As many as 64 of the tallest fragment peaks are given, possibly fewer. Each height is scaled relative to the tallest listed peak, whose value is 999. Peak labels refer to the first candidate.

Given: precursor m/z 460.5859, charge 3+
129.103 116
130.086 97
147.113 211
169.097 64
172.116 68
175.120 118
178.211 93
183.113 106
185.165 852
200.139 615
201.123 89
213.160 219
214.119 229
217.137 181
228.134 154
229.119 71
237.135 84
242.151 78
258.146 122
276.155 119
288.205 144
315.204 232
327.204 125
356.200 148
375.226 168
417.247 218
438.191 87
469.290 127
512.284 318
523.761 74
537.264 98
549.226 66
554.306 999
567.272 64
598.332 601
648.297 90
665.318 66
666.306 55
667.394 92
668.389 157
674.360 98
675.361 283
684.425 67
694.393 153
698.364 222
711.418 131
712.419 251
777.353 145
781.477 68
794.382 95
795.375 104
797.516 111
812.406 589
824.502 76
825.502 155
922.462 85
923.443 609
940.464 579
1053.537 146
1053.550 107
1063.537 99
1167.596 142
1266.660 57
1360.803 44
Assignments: y1 at 147.11; y2 at 276.16; y3 at 375.23; y4 at 512.28; y5 at 698.36; y6 at 812.41; y7 at 940.46; y8 at 1053.55; y9 at 1167.60; y10 at 1266.66; b2 at 213.16; b3 at 327.20; y1-H2O at 129.10; y1-NH3 at 130.09; y2-H2O at 258.15; y6-NH3 at 795.38; y7-H2O at 922.46; y7-NH3 at 923.44; a2 at 185.17; internal-NL-CO at 200.14; internal-VE-CO at 201.12; internal-VN at 214.12; internal-NL at 228.13; internal-VE at 229.12; internal-HV at 237.14; internal-LQ at 242.15; internal-NWH at 438.19
Assignment: IVNLQNWHVEK
Certainty: firm
Mods: none
Formula: C63H98N18O17
Calculated mass: 1378.7357 Da
Mass error: +0.1 ppm
Backbone bonds with an ion: 10 of 10
Protein: Steroidogenic acute regulatory protein-like (LOC113499851, A0A7E5W6T1)
Position in protein: 266-276
Taxon: Trichoplusia ni

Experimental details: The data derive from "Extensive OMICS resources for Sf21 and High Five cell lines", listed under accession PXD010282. The study's record names Spodoptera frugiperda and Trichoplusia ni. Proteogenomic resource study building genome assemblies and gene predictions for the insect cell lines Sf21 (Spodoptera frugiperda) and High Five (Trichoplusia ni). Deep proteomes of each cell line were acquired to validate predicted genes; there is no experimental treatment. Sample details: strain: High Five; material: cells; extract: tryptic peptides, high pH reversed-phase prefractionated; method: MaxQuant Andromeda peak list, HCD FTMS. Cleavage enzyme: trypsin. Note that fragments of known charge are reported as if singly charged.